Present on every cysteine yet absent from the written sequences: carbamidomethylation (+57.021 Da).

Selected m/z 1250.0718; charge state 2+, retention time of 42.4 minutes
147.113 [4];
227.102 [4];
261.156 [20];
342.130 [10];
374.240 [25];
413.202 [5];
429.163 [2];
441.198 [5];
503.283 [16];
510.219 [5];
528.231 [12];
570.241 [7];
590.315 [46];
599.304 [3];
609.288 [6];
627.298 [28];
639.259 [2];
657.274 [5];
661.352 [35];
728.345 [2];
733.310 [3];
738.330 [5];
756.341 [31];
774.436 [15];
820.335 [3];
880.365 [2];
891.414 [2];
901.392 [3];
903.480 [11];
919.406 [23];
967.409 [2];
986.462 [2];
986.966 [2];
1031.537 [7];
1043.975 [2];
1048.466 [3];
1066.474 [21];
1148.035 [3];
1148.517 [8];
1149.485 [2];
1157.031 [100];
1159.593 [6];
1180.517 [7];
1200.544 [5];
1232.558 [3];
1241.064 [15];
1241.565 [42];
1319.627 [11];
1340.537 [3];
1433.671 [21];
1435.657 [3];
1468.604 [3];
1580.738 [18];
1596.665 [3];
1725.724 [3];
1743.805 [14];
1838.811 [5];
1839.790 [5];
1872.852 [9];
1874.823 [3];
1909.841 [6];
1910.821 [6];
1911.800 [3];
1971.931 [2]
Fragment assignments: y1+ at 147.113, y2+ at 261.156, y3+ at 374.240, y4+ at 503.283, y5+ at 590.315, y6+ at 661.352, y7+ at 774.436, y8+ at 903.480, y9+ at 1031.537, y10+ at 1159.593, y11+ at 1319.627, y12+ at 1433.671, y13+ at 1580.738, y14+ at 1743.805, y15+ at 1872.852, y16++ at 986.462, y17++ at 1043.975, y19++ at 1157.031, y20++ at 1200.544, b4+ at 413.202, b5+ at 528.231, b6+ at 627.298, b7+ at 756.341, b8+ at 919.406, b9+ at 1066.474, b10+ at 1180.517, b11+ at 1340.537, b12+ at 1468.604, b13+ at 1596.665, b16+ at 1909.841, y19-NH3++ at 1148.517, b5-H2O+ at 510.219, b6-H2O+ at 609.288, b7-H2O+ at 738.330, b8-H2O+ at 901.392, b9-H2O+ at 1048.466, a6+ at 599.304, a7+ at 728.345, a8+ at 891.414, prec-H2O++ at 1241.064, prec-NH3++ at 1241.565, PE internal at 227.102, PED internal at 342.130, SPED internal at 429.163, PEDV internal at 441.198, PEDVE internal at 570.241, PEDVEY internal at 733.310, y16++ 13C at 986.966
Putative IDs:
1) VSPEDVEYFNCQQELASELNK | 99%
Calculated monoisotopic mass: 2498.1271 Da | Matched intensity: 92% | Precursor neutral mass: 2498.129 Da

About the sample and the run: Sample details: run type: standard. MS/MS fragmentation: HCD. The sample consists of synthetic peptides.